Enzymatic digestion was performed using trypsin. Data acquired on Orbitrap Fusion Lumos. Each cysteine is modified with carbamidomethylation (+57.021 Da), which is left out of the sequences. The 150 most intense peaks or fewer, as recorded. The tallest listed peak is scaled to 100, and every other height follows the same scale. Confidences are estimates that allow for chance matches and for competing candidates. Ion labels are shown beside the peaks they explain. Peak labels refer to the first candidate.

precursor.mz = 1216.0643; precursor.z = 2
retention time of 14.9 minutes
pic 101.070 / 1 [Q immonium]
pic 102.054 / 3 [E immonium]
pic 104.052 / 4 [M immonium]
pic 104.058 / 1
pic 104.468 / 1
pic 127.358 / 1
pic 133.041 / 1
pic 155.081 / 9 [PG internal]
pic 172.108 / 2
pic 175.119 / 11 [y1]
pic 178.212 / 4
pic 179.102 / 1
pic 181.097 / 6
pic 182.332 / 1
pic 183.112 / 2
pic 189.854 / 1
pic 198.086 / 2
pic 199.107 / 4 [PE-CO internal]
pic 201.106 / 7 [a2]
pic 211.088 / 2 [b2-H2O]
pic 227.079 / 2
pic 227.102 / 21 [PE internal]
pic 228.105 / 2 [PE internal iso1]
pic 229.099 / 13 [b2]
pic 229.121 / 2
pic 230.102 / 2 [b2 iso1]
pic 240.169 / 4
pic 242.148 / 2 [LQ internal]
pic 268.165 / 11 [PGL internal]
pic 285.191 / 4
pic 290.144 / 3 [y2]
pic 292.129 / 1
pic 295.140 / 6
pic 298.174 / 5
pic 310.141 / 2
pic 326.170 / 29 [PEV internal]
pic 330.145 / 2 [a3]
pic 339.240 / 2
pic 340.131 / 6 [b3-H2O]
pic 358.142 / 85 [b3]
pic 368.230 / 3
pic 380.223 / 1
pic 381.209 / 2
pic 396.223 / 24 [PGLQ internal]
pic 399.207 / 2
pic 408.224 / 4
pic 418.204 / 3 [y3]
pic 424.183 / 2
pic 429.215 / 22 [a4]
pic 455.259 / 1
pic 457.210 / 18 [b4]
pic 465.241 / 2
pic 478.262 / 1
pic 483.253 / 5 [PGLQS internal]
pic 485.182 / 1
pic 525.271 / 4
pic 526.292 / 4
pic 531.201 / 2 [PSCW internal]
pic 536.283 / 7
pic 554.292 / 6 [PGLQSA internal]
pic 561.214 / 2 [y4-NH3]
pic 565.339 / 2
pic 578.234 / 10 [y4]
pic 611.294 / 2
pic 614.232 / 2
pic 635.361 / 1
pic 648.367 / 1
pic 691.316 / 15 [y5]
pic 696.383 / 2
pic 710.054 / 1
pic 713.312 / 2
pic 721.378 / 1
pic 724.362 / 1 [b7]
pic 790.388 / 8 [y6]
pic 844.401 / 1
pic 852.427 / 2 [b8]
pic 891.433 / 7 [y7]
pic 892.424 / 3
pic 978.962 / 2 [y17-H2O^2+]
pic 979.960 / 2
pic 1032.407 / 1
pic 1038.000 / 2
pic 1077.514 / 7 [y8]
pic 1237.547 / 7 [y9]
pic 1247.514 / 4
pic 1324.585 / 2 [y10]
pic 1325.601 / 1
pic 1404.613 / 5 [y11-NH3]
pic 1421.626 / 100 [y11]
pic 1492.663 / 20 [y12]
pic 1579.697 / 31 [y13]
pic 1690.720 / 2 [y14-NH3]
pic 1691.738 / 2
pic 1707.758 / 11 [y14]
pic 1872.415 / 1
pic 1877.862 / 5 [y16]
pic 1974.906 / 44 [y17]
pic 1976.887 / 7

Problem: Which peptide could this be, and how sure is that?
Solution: MPEVPGLQSAPSCWTVLCQDR
Estimated probability: 0.99